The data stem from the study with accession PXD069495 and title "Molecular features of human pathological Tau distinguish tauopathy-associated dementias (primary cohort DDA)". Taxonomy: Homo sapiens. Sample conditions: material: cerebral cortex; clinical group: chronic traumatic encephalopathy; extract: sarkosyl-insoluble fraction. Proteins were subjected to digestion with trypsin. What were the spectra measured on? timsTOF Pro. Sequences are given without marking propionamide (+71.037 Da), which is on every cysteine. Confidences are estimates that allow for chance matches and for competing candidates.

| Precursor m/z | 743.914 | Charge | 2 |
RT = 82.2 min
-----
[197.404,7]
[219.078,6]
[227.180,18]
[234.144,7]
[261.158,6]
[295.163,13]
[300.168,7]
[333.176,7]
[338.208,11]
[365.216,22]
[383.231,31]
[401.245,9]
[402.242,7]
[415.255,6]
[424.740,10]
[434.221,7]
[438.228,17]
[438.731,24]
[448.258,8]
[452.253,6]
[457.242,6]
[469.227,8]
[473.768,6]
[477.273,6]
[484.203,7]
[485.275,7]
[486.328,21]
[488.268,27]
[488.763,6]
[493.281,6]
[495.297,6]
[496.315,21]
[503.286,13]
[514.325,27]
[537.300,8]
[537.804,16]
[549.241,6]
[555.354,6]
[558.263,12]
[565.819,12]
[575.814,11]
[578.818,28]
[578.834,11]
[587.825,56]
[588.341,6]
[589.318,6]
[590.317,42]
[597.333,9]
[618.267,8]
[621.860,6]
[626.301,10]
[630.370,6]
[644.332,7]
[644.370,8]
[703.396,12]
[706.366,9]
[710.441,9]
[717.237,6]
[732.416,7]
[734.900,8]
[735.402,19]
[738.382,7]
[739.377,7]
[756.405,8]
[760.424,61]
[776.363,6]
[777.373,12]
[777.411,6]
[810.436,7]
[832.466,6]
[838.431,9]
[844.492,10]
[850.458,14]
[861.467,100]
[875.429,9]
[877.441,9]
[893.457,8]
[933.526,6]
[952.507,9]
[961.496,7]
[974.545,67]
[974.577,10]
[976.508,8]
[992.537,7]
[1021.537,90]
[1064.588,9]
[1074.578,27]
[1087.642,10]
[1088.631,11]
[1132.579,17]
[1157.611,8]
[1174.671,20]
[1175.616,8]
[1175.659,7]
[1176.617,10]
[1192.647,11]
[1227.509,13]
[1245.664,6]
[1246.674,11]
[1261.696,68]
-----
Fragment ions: 295.163 is y2; 844.492 is y7; 1132.579 is y9; 1245.664 is y10; 756.405 is b6; 893.457 is b7; 992.537 is b8; 1192.647 is b10; 477.273 is y4-H2O; 338.208 is b3-NH3; 452.253 is b4-NH3; 626.301 is b5-NH3; 739.377 is b6-NH3; 438.228 is b7-H2O 2+; 1074.578 is b9-NH3; 537.300 is b9-H2O 2+; 1175.616 is b10-NH3; 587.825 is b10-H2O 2+; 644.370 is b11-H2O 2+; 734.900 is p-H2O 2+; 1176.617 is b10-NH3 13C
Peptide matches:
1. QLLNCLHVVTLY | very high
PTMs: only the fixed ones; Molecular formula: C68H111N17O18S; Theoretical neutral mass: 1485.8014 Da; Explained intensity: 18%; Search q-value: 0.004; Protein match: Glycogen phosphorylase, brain form (PYGB, P11216); Protein positions: 577-588; Taxon: Homo sapiens; Order taken from the database: Q1-L2, N4-C5, V9-T10, L11-Y12